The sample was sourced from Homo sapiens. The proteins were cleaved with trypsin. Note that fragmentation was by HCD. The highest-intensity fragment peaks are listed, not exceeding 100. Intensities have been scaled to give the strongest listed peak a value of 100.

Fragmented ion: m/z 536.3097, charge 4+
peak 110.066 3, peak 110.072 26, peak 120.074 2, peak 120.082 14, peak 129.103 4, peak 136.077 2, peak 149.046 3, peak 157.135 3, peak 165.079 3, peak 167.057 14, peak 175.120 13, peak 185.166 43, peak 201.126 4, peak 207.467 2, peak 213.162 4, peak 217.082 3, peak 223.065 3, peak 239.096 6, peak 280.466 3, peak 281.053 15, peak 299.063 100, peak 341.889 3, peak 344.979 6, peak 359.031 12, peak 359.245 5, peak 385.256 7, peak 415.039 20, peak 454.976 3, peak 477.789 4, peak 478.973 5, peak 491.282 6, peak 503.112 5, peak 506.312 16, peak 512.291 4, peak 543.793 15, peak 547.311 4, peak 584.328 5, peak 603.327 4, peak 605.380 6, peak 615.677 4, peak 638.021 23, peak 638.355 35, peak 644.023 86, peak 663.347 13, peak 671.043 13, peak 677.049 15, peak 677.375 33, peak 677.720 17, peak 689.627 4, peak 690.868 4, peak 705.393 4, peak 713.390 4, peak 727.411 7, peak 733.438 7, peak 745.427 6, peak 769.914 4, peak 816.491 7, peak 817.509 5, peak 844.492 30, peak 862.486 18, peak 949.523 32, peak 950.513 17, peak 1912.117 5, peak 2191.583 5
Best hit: LVSLRTLSSVHSEQVFALR
P(correct): 99%
Modifications: none | Error: +6.5 ppm | Share of listed intensity explained: 39% | Cleavages seen: 10 of 18
Annotation:
immonium H: 110.07
immonium F: 120.08
y1+: 175.12
a2+: 185.17
b2+: 213.16
y3+: 359.25
y4+: 506.31
y9++: 543.79
y10-H2O++: 584.33
y5+: 605.38
y17+++: 644.02
y18+++: 677.05
b13++: 705.39
y6+: 733.44
y7+: 862.49
y8+: 949.52